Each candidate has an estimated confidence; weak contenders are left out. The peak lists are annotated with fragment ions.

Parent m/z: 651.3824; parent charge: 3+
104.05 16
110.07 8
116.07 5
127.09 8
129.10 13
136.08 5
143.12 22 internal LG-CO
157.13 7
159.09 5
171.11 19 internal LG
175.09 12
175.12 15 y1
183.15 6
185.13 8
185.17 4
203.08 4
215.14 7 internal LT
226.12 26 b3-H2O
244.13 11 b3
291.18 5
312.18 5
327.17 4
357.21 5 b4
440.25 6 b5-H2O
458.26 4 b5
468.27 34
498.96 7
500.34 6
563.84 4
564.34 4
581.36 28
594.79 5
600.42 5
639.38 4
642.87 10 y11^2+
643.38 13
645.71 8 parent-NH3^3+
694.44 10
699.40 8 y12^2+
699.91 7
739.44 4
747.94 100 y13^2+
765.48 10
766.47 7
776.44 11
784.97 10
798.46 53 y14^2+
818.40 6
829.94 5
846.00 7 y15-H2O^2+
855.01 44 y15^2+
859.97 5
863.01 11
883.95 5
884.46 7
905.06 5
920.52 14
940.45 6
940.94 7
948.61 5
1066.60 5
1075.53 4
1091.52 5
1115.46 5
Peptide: GSVLTPLGTLRETELLPR [0.90]
Modifications: none | Monoisotopic mass: 1951.1102 Da | Mass error: +7.8 ppm | Protein match: Glycerol-3-phosphate dehydrogenase (DEACI_1302, A0A8S0W7E1) | Position in protein: 89-106 | Organism: Acididesulfobacillus acetoxydans | Observed mass: 1951.125 Da

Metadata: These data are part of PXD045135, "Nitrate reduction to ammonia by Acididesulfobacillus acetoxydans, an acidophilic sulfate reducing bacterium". This sample is of Acididesulfobacillus acetoxydans origin. Experimental condition: strain: DSM 29876; material: cells; medium: anoxic basal medium with glycerol and yeast extract; time: mid-exponential phase; treatment: nitrate as electron acceptor (20 mM nitrate). The proteins underwent trypsin digestion. Instrument and fragmentation method: Orbitrap Exploris 480, HCD.